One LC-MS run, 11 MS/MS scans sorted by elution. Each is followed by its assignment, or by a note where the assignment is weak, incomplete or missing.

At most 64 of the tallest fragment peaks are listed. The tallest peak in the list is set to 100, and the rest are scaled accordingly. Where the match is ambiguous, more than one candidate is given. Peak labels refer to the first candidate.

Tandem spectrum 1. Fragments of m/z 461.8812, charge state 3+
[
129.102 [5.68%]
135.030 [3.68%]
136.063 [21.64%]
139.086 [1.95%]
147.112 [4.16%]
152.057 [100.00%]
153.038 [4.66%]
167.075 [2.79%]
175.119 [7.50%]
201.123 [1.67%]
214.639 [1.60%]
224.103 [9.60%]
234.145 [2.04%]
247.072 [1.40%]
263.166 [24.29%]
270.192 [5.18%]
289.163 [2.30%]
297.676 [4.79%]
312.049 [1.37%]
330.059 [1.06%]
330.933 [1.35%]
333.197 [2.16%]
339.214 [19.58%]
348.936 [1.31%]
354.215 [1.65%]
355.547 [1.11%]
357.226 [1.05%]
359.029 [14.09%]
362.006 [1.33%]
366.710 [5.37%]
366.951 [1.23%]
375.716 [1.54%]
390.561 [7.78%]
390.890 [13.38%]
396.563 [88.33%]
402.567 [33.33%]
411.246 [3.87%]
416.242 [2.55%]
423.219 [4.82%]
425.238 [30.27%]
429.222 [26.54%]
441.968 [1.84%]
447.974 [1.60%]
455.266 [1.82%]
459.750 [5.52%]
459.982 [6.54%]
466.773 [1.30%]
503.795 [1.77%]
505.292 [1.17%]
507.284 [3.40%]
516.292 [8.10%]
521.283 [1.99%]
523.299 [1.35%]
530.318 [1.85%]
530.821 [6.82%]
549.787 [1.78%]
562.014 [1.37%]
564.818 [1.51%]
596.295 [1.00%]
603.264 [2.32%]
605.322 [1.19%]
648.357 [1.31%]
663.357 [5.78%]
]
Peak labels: 175.119 [y1], 214.639 [y3++], 263.166 [y4++], 270.192 [b2], 411.246 [y3-NH3], 333.197 [y6-H3PO4++], 425.238 [y8-H3PO4++], 339.214 [b3-H3PO4], 523.299 [b5-H3PO4], 603.264 [b5-H2O], 297.676 [b6-H3PO4++], 429.222 [parent-H3PO4+++]
Proposed peptide: RLS(+79.97)PSAS(+79.97)PPRR
Est. probability: 0.95
Mass error: -0.2 ppm; Cleavages seen: 4 of 10; Precursor neutral mass: 1382.622 Da

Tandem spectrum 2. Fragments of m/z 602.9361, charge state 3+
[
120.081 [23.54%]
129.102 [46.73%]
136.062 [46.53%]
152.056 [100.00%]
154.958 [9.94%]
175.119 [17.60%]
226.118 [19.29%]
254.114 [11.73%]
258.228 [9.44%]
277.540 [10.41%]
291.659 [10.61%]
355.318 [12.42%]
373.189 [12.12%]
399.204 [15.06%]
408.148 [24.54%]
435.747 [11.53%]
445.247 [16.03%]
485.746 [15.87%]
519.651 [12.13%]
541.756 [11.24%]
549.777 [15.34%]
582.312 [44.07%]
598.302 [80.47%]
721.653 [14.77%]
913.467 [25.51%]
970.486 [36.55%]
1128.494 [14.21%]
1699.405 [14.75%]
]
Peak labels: 175.119 [y1], 445.247 [y4], 582.312 [y5], 291.659 [y5++], 373.189 [y6++], 913.467 [y8], 970.486 [y9], 485.746 [y9++], 549.777 [y10++], 598.302 [y11++], 226.118 [int(PQ)]
Proposed peptide: QS(+79.97)TGSAPQGPAYHGVNR
Est. probability: 0.40
Close rivals: QSTGS(+79.97)APQGPAYHGVNR (0.35); QST(+79.97)GSAPQGPAYHGVNR (0.20)
Localization is not certain.
Precursor neutral mass: 1805.786 Da

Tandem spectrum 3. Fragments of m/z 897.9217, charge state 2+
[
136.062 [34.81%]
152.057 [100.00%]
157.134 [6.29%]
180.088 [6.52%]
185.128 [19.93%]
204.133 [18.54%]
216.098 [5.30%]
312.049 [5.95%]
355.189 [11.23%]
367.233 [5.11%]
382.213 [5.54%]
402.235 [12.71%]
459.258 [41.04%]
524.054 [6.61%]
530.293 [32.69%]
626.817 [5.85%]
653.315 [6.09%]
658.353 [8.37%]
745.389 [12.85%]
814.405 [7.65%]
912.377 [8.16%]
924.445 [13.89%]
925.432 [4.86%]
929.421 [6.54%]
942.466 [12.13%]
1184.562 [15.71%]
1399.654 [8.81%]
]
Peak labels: 204.133 [y2], 402.235 [y4], 459.258 [y5], 530.293 [y6], 658.353 [y8], 745.389 [y9], 912.377 [y10], 185.128 [b2], 814.405 [y10-H3PO4], 942.466 [y11-H3PO4], 1184.562 [y13-H3PO4], 1399.654 [y15-H3PO4], 367.233 [b4-H2O], 157.134 [a2], 216.098 [int(SQ)]
Proposed peptide: LALSQNQQS(+79.97)SGAAGPTGK
Est. probability: 0.90
Close rivals: LALSQNQQSS(+79.97)GAAGPTGK (0.10)
Localization is not certain.
Mass error: -1.1 ppm; Cleavages seen: 8 of 17; Precursor neutral mass: 1793.829 Da

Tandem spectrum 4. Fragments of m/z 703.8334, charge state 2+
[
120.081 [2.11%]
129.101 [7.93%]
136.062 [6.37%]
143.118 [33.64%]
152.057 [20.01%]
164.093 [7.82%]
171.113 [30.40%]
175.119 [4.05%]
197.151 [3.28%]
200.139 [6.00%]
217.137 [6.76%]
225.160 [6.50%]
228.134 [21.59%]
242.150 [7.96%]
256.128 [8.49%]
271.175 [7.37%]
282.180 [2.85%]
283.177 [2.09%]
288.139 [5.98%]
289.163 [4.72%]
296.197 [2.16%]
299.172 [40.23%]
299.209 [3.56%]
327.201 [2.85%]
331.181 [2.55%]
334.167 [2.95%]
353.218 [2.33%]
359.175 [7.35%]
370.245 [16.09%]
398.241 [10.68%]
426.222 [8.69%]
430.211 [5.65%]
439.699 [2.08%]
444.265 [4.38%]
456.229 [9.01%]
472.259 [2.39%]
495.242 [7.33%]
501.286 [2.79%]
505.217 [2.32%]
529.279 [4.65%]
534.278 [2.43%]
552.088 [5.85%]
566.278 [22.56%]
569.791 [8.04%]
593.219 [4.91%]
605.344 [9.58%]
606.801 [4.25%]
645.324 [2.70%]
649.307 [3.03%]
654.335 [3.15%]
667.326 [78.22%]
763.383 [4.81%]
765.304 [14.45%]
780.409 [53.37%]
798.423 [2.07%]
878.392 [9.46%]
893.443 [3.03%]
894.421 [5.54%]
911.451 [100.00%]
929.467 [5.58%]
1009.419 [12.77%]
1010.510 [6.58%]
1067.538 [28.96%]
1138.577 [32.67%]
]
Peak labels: 175.119 [y1], 289.163 [y2], 426.222 [y3], 593.219 [y4], 765.304 [y6], 878.392 [y7], 439.699 [y7++], 1009.419 [y8], 505.217 [y8++], 171.113 [b2], 242.150 [b3], 299.172 [b4], 398.241 [b5], 529.279 [b6], 495.242 [y4-H3PO4], 566.278 [y5-H3PO4], 667.326 [y6-H3PO4], 334.167 [y6-H3PO4++], 780.409 [y7-H3PO4], 911.451 [y8-H3PO4], 456.229 [y8-H3PO4++], 1010.510 [y9-H3PO4], 1067.538 [y10-H3PO4], 534.278 [y10-H3PO4++], 1138.577 [y11-H3PO4], 569.791 [y11-H3PO4++], 143.118 [a2], 271.175 [a4], 370.245 [a5], 501.286 [a6], 228.134 [int(VAG)], 288.139 [int(GVM)], 327.201 [int(VAGV)], 359.175 [int(AGVM)]
Proposed peptide: AVAGVMITAS(+79.97)HNR
Est. probability: 0.99
Mass error: -1.1 ppm; Cleavages seen: 10 of 12; Precursor neutral mass: 1405.652 Da

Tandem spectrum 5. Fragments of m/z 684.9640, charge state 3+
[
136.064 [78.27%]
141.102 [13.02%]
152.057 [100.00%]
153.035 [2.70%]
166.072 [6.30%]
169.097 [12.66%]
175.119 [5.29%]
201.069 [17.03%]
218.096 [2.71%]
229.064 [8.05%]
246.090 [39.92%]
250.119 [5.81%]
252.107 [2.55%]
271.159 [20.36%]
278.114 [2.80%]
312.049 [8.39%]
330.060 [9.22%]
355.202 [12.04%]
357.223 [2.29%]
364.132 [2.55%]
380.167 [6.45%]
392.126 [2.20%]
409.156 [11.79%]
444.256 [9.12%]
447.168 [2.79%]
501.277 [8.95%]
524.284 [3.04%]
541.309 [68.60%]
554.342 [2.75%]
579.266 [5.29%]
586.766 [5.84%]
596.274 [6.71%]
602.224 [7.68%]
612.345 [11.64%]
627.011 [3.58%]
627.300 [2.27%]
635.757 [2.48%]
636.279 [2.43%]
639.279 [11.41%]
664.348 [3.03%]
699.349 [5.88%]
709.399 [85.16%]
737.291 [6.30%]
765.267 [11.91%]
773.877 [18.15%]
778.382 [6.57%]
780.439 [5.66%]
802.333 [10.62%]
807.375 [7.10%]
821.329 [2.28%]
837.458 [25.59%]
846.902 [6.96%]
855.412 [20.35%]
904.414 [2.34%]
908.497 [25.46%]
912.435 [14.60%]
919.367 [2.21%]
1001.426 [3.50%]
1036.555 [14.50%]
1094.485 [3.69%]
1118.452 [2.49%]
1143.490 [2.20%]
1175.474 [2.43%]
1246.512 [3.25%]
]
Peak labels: 175.119 [y1], 639.279 [y5], 807.375 [y7], 904.414 [y16++], 246.090 [b2], 409.156 [b3], 919.367 [b7], 1118.452 [b9], 1175.474 [b10], 1246.512 [b11], 357.223 [y3-H3PO4], 444.256 [y4-H3PO4], 541.309 [y5-H3PO4], 271.159 [y5-H3PO4++], 612.345 [y6-H3PO4], 709.399 [y7-H3PO4], 355.202 [y7-H3PO4++], 780.439 [y8-H3PO4], 837.458 [y9-H3PO4], 908.497 [y10-H3PO4], 1036.555 [y11-H3PO4], 627.300 [y12-H2O++], 773.877 [y15-H3PO4++], 855.412 [y16-H3PO4++], 912.435 [y17-H3PO4++], 229.064 [b2-NH3], 392.126 [b3-NH3], 765.267 [b6-NH3], 218.096 [a2], 141.102 [int(AP-CO)], 169.097 [int(AP)], 250.119 [int(NY-CO)], 252.107 [int(NH)], 278.114 [int(NY)], 380.167 [int(QNH)]
Proposed peptide: MNYMQNHQAGAPAPSLS(+79.97)R
Est. probability: 0.55
Close rivals: MNYMQNHQAGAPAPS(+79.97)LSR (0.40)
Localization is not certain.
Precursor neutral mass: 2051.870 Da

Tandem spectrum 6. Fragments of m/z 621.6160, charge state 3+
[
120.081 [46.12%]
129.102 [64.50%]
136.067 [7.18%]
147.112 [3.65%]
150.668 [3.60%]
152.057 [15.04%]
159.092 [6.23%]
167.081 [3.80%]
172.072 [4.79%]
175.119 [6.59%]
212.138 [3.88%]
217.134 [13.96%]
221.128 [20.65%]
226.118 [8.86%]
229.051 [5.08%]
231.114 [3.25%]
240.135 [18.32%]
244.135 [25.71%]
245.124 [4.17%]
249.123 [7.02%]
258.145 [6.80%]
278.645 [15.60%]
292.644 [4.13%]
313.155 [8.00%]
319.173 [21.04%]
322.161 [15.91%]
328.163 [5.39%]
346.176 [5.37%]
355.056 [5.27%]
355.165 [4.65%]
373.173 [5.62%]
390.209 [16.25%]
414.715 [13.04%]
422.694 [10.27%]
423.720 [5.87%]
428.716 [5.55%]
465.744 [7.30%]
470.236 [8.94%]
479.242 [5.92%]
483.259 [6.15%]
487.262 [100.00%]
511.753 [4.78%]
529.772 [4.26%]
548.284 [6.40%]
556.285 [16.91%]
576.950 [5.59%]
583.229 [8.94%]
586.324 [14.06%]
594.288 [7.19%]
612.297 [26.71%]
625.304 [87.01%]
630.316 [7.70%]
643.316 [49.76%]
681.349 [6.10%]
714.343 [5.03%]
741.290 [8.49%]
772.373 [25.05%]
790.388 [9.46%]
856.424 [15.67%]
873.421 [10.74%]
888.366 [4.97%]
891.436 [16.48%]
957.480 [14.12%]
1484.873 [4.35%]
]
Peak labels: 175.119 [y1], 319.173 [y3], 390.209 [y4], 487.262 [y5], 244.135 [y5++], 741.290 [y7], 888.366 [y8], 258.145 [b2], 373.173 [b3], 630.316 [b5], 470.236 [y5-NH3], 556.285 [y6-H3PO4], 278.645 [y6-H3PO4++], 643.316 [y7-H3PO4], 322.161 [y7-H3PO4++], 790.388 [y8-H3PO4], 891.436 [y9-H3PO4], 240.135 [b2-H2O], 355.165 [b3-H2O], 483.259 [b4-H2O], 612.297 [b5-H2O], 856.424 [b7-H2O], 428.716 [b7-H2O++], 957.480 [b8-H2O], 479.242 [b8-H2O++], 221.128 [int(FT-CO)], 231.114 [int(FT-H2O)], 249.123 [int(FT)], 328.163 [int(PFT-H2O)], 346.176 [int(PFT)], 120.081 [imm(F)]
Proposed peptide: EKDKEPFTFSS(+79.97)PASGR
Est. probability: 0.99
Mass error: +0.8 ppm; Cleavages seen: 9 of 15; Precursor neutral mass: 1861.826 Da

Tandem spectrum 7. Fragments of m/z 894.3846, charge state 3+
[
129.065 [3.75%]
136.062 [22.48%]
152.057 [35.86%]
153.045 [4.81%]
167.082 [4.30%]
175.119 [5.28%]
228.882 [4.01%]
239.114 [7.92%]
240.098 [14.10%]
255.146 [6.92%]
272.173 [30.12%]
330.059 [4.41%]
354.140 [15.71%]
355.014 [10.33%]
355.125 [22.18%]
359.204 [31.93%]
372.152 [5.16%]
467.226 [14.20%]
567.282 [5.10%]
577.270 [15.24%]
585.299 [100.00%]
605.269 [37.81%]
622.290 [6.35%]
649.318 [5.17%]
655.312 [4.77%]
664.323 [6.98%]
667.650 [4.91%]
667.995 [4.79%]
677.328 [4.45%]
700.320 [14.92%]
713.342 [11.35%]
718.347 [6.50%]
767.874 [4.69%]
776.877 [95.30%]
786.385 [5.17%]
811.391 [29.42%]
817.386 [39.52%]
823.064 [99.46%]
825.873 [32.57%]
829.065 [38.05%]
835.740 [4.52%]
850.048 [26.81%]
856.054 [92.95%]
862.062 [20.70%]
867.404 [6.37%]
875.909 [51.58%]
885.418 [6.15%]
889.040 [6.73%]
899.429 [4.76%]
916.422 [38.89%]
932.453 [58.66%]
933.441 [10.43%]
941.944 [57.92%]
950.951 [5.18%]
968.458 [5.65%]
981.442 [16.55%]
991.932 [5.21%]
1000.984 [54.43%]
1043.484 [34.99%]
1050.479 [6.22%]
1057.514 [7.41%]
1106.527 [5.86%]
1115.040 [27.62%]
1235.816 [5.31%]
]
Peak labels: 175.119 [y1], 272.173 [y2], 359.204 [y3], 585.299 [y5], 825.873 [y13++], 372.152 [b3], 622.290 [b5], 255.146 [y2-NH3], 567.282 [y5-H2O], 817.386 [y7-H3PO4], 1043.484 [y9-H3PO4], 664.323 [y11-H3PO4++], 776.877 [y13-H3PO4++], 981.442 [y16-H3PO4++], 1106.527 [y18-H3PO4++], 239.114 [b2-H2O], 240.098 [b2-NH3], 354.140 [b3-H2O], 355.125 [b3-NH3], 467.226 [b4-H2O], 605.269 [b5-NH3], 718.347 [b6-NH3], 933.441 [b8-H3PO4]
Proposed peptide: QQDLHLES(+79.97)PQRQPEYS(+79.97)PESPR
Est. probability: 0.99
Mass error: -0.0 ppm; Cleavages seen: 7 of 20; Precursor neutral mass: 2680.132 Da

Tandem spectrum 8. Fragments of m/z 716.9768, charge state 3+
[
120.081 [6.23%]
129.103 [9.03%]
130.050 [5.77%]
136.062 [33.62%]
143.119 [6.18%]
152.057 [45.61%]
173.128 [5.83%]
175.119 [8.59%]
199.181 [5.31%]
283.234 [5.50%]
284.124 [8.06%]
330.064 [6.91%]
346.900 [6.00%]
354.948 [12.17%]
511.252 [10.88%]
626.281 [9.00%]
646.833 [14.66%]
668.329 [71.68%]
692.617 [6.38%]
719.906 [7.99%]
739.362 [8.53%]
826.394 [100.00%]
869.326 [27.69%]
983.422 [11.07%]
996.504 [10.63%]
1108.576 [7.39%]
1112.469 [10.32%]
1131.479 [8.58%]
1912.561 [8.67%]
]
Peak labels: 511.252 [y4], 626.281 [y5], 739.362 [y6], 826.394 [y7], 996.504 [y9], 129.103 [y1-H2O], 1112.469 [b11-H3PO4], 199.181 [a2]
Proposed peptide: IIHGS(+79.97)ESM(+15.99)DSGISLDNSYK
Est. probability: 0.35
Close rivals: IIHGSES(+79.97)M(+15.99)DSGISLDNSYK (0.35); IIHGSESM(+15.99)DS(+79.97)GISLDNSYK (0.20)
Localization is not certain.
Precursor neutral mass: 2147.909 Da

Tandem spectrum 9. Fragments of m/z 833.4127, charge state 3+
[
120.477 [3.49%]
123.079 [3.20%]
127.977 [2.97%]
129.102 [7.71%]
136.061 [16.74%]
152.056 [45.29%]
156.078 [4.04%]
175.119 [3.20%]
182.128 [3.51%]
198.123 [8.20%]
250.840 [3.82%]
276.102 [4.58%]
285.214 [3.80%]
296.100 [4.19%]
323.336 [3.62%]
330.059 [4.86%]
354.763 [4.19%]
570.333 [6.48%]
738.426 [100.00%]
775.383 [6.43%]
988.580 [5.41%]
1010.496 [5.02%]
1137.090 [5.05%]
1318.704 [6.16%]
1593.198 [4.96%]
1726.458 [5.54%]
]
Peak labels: 175.119 [y1], 570.333 [y6], 738.426 [y8], 988.580 [y10], 1318.704 [y14], 296.100 [b2], 198.123 [b2-H3PO4], 775.383 [b15-H3PO4++]
Proposed peptide: KS(+79.97)PTMEQAVQTASAHLPAPAAVGR
Est. probability: 0.85
Mass error: +0.6 ppm; Cleavages seen: 6 of 23; Precursor neutral mass: 2497.216 Da

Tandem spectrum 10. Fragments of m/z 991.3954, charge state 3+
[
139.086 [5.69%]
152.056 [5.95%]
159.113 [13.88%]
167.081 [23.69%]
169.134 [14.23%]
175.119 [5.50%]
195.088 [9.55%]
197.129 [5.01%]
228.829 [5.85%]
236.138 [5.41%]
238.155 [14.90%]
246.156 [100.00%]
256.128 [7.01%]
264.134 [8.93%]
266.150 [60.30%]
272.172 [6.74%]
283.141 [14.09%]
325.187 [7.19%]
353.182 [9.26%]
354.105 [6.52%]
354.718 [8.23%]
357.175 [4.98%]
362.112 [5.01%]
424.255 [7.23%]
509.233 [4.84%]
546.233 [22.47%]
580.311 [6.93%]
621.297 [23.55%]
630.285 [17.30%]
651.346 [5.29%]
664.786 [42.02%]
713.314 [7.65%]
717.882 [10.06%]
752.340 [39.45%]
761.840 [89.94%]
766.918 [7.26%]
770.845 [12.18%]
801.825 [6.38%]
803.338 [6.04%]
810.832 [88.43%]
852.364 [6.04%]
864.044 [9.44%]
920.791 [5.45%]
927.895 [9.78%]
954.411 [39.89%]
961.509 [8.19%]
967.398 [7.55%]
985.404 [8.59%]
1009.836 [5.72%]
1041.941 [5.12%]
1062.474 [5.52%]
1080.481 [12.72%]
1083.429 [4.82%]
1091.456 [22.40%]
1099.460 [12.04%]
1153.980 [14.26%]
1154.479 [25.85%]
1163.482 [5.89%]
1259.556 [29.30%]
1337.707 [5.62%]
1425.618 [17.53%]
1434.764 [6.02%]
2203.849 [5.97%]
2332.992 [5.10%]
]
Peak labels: 175.119 [y1], 246.156 [y2], 621.297 [y5], 752.340 [y6], 954.411 [y8], 1091.456 [y9], 546.233 [y9++], 1259.556 [y11], 630.285 [y11++], 810.832 [y14++], 354.105 [b3], 664.786 [y12-H3PO4++], 1425.618 [y13-H3PO4], 713.314 [y13-H3PO4++], 761.840 [y14-H3PO4++], 801.825 [y14-H2O++], 852.364 [y15-H2O++], 256.128 [b3-H3PO4], 353.182 [b4-H3PO4], 580.311 [b6-H3PO4], 2203.849 [b20-NH3], 159.113 [a2], 985.404 [parent-H2O+++], 169.134 [int(PV-CO)], 197.129 [int(PV)], 325.187 [int(PVQ)], 357.175 [int(QDL)], 362.112 [int(PPS(+79.97))]
Proposed peptide: SVS(+79.97)PVQDLDDDTPPS(+79.97)PAHSDMPYDAR
Est. probability: 0.65
Close rivals: S(+79.97)VSPVQDLDDDTPPS(+79.97)PAHSDMPYDAR (0.30); SVSPVQDLDDDT(+79.97)PPS(+79.97)PAHSDMPYDAR (0.05)
Localization is not certain.
Precursor neutral mass: 2971.164 Da

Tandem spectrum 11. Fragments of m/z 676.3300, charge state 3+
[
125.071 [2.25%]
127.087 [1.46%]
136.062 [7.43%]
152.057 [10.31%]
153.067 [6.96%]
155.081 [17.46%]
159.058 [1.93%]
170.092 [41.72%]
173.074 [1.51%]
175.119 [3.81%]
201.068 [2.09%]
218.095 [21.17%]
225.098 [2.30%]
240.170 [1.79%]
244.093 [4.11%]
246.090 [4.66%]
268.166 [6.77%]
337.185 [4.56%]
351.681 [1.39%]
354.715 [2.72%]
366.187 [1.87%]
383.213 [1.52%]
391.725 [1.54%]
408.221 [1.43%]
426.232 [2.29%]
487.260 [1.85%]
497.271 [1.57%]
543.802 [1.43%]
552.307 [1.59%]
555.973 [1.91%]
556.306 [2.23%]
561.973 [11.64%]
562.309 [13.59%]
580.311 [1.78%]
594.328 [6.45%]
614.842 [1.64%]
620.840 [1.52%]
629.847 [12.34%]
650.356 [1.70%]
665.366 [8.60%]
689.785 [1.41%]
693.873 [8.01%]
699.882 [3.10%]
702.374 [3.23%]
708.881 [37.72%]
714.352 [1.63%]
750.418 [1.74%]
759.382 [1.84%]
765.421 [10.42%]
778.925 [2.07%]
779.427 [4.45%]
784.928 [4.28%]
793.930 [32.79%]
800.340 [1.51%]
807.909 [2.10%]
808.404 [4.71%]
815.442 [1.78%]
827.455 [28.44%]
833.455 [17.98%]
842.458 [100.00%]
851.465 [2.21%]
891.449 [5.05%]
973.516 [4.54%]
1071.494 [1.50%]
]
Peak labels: 175.119 [y1], 800.340 [y7], 1071.494 [y10], 714.352 [y14++], 891.449 [y18++], 246.090 [b2], 351.681 [y7-H3PO4++], 815.442 [y8-H3PO4], 973.516 [y10-H3PO4], 487.260 [y10-H3PO4++], 543.802 [y11-H3PO4++], 594.328 [y12-H3PO4++], 629.847 [y13-H3PO4++], 665.366 [y14-H3PO4++], 708.881 [y15-H3PO4++], 765.421 [y16-H3PO4++], 793.930 [y17-H3PO4++], 842.458 [y18-H3PO4++], 218.095 [a2], 127.087 [int(PG-CO)], 155.081 [int(PG)], 268.166 [int(PGL)], 426.232 [int(PGLSA)], 497.271 [int(PGLSAA)]
Proposed peptide: NMPGLSAATLASLGGTS(+79.97)SRR
Est. probability: 0.40
Close rivals: NMPGLSAATLASLGGTSS(+79.97)RR (0.40); NMPGLSAATLASLGGT(+79.97)SSRR (0.20)
Localization is not certain.
Precursor neutral mass: 2025.968 Da

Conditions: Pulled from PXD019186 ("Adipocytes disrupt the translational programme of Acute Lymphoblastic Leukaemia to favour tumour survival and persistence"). Taxon: Homo sapiens. Experimental condition: strain: Nalm-6; material: leukaemia cells isolated from co-culture; health: acute lymphoblastic leukaemia; medium: RPMI 1640 with 10% FBS; extract: phosphopeptides (TiO2 enrichment). Proteolysis was carried out with trypsin. The experiment used Q Exactive as its mass spectrometer.